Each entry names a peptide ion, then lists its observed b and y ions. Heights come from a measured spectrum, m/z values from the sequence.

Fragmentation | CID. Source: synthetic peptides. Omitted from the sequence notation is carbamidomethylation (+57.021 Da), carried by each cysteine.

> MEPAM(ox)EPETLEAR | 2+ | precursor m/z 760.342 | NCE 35
#1 576.216, 1 [b5]
#2 630.300, 100 [y11++]
#3 705.258, 3 [b6]
#4 815.426, 7 [y7]
#5 944.468, 3 [y8]
#6 1091.504, 2 [y9]
#7 1259.594, 3 [y11]

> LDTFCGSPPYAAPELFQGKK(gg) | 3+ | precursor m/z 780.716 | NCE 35
#1 229.118, 1 [b2]
#2 261.156, 7 [y1]
#3 330.166, 6 [b3]
#4 361.203, 1 [y5++]
#5 389.251, 7 [y2]
#6 446.272, 18 [y3]
#7 477.234, 4 [b4]
#8 482.267, 1 [y7++]
#9 530.793, 54 [y8++]
#10 566.311, 15 [y9++]
#11 574.331, 8 [y4]
#12 601.830, 4 [y10++]
#13 637.265, 12 [b5]
#14 683.362, 2 [y11++]
#15 694.286, 4 [b6]
#16 721.399, 24 [y5]
#17 731.888, 7 [y12++]
#18 823.930, 23 [y14++]
#19 834.483, 10 [y6]
#20 852.441, 53 [y15++]
#21 878.371, 2 [b8]
#22 932.457, 100 [y16++]
#23 963.526, 4 [y7]
#24 1005.991, 27 [y17++]
#25 1056.515, 12 [y18++]
#26 1060.579, 46 [y8]
#27 1114.028, 1 [y19++]
#28 1131.616, 6 [y9]
#29 1138.487, 2 [b10]
#30 1202.653, 4 [y10]
#31 1209.525, 5 [b11]
#32 1280.562, 15 [b12]
#33 1365.716, 1 [y11]
#34 1506.657, 1 [b14]

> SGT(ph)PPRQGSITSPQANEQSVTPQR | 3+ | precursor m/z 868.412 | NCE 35
#1 326.075, 4 [b3]
#2 400.230, 78 [y3]
#3 408.222, 2 [y7++]
#4 423.128, 2 [b4]
#5 501.278, 100 [y4]
#6 565.283, 2 [y10++]
#7 581.766, 5 [b11++]
#8 600.346, 20 [y5]
#9 625.282, 9 [b12++]
#10 629.313, 4 [y11++]
#11 673.809, 2 [b13++]
#12 676.281, 5 [b6]
#13 677.839, 76 [y12++]
#14 687.378, 44 [y6]
#15 721.355, 25 [y13++]
#16 737.838, 9 [b14++]
#17 771.879, 16 [y14++]
#18 773.357, 20 [b15++]
#19 804.340, 13 [b7]
#20 815.437, 42 [y7]
#21 828.421, 9 [y15++]
#22 830.378, 25 [b16++]
#23 894.899, 15 [b17++]
#24 900.448, 5 [y17++]
#25 944.480, 25 [y8]
#26 948.393, 4 [b9]
#27 958.929, 16 [b18++]
#28 964.477, 2 [y18++]
#29 1051.979, 11 [b20++]
#30 1058.522, 33 [y9]
#31 1061.478, 16 [b10]
#32 1102.503, 42 [b21++]
#33 1129.560, 27 [y10]
#34 1139.580, 13 [y21++]
#35 1151.029, 2 [b22++]
#36 1162.525, 13 [b11]
#37 1215.058, 5 [b23++]
#38 1249.557, 20 [b12]
#39 1257.618, 4 [y11]
#40 1258.598, 4 [y23++]
#41 1354.671, 24 [y12]
#42 1441.703, 7 [y13]
#43 1474.669, 2 [b14]
#44 1542.751, 2 [y14]
#45 1545.706, 2 [b15]

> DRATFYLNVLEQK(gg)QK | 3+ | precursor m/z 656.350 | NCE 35
#1 272.135, 2 [b2]
#2 275.171, 5 [y2]
#3 323.188, 3 [y4++]
#4 343.172, 2 [b3]
#5 377.680, 4 [b6++]
#6 387.709, 3 [y5++]
#7 434.222, 15 [b7++]
#8 444.220, 31 [b4]
#9 491.243, 30 [b8++]
#10 493.785, 10 [y7++]
#11 517.309, 24 [y3]
#12 540.777, 100 [b9++]
#13 550.807, 13 [y8++]
#14 591.289, 16 [b5]
#15 597.319, 11 [b10++]
#16 607.349, 6 [y9++]
#17 645.368, 55 [y4]
#18 688.880, 2 [y10++]
#19 725.870, 7 [b12++]
#20 754.352, 34 [b6]
#21 762.414, 3 [y11++]
#22 774.410, 87 [y5]
#23 812.938, 2 [y12++]
#24 846.939, 15 [b13++]
#25 848.457, 3 [y13++]
#26 867.436, 30 [b7]
#27 887.495, 97 [y6]
#28 910.968, 29 [b14++]
#29 981.479, 50 [b8]
#30 986.563, 12 [y7]
#31 1080.547, 38 [b9]
#32 1100.606, 7 [y8]
#33 1193.631, 9 [b10]
#34 1322.674, 4 [b11]
#35 1450.733, 3 [b12]

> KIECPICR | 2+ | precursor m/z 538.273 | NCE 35
#1 175.119, 3 [y1]
#2 242.186, 6 [b2]
#3 273.147, 1 [y4++]
#4 335.150, 5 [y2]
#5 353.162, 7 [y5++]
#6 371.229, 10 [b3]
#7 448.234, 2 [y3]
#8 474.225, 3 [y7++]
#9 531.260, 4 [b4]
#10 545.286, 31 [y4]
#11 705.317, 58 [y5]
#12 741.396, 4 [b6]
#13 834.360, 100 [y6]
#14 901.427, 4 [b7]
#15 947.444, 55 [y7]

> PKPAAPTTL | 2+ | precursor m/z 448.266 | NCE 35
#1 132.102, 6 [y1]
#2 226.155, 9 [b2]
#3 233.150, 38 [y2]
#4 281.671, 2 [b6++]
#5 323.208, 2 [b3]
#6 332.195, 2 [b7++]
#7 334.197, 3 [y3]
#8 382.719, 100 [b8++]
#9 394.245, 7 [b4]
#10 399.740, 5 [y8++]
#11 431.250, 40 [y4]
#12 465.282, 36 [b5]
#13 502.287, 2 [y5]
#14 562.335, 3 [b6]
#15 663.382, 48 [b7]
#16 764.430, 40 [b8]